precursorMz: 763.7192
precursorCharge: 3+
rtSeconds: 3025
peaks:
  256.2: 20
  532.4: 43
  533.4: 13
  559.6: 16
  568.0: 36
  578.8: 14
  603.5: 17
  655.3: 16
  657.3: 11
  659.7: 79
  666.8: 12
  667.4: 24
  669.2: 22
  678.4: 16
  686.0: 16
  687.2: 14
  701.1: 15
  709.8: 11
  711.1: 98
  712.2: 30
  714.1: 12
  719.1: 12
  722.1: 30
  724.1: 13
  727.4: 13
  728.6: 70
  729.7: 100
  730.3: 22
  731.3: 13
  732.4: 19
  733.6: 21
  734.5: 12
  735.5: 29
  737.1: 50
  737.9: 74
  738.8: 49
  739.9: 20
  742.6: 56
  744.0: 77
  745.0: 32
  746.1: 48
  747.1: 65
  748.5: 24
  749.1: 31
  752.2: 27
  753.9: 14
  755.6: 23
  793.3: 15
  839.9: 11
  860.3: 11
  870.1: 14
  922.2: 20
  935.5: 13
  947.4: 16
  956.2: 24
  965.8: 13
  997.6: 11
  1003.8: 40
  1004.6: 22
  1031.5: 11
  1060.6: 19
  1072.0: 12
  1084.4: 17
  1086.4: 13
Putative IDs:
1. [+57.0215]-ILLRNPGNQAAYEHFETMK, probability 70%
Ions assigned:
mz,ion
655.3,y5
1084.4,y8
1003.8,y17^2+
667.4,b5
935.5,b8
532.4,b9^2+
568.0,b10^2+
603.5,b11^2+
956.2,b16^2+
1072.0,b18^2+
256.2,a2

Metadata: Proteins were cut into peptides with trypsin. MS/MS fragmentation: CID. Expect fragment mass errors of up to 0.5 m/z.